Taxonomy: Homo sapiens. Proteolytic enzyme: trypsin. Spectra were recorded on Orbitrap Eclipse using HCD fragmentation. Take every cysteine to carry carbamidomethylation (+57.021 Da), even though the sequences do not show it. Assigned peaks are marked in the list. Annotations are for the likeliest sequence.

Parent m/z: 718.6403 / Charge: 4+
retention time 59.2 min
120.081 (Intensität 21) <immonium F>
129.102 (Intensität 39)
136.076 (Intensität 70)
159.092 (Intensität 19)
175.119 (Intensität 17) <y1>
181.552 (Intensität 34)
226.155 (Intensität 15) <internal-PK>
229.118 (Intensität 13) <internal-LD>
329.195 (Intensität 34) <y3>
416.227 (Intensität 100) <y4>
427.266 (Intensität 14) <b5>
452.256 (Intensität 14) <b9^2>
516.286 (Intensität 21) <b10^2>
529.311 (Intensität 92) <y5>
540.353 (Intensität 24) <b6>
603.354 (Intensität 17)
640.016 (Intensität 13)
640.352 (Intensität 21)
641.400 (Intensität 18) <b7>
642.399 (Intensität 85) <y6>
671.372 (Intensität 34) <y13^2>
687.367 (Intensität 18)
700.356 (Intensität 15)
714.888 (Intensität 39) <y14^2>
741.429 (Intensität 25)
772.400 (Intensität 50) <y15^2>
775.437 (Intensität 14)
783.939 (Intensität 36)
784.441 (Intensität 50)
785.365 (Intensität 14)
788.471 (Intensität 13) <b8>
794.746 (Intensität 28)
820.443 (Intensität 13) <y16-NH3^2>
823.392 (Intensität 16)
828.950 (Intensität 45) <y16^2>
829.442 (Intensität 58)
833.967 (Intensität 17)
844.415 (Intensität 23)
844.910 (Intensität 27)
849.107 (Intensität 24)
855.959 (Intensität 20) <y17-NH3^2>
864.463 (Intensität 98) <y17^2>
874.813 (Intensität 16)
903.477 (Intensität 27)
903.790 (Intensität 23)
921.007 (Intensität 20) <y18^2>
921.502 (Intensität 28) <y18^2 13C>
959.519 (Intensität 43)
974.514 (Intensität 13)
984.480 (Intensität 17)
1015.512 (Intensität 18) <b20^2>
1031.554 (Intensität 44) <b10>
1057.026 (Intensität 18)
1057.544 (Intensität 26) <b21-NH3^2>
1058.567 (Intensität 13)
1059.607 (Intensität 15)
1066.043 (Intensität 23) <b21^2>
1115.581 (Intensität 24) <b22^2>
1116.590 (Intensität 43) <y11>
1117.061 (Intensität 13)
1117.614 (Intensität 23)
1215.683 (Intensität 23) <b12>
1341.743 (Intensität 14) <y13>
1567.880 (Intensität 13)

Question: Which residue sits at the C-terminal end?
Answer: Residue: arginine (R).

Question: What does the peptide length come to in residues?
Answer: Its length is 28 residues.

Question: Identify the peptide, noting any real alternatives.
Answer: AGGKILTFDQLALDSPKGCGTVLLSGPR (confident)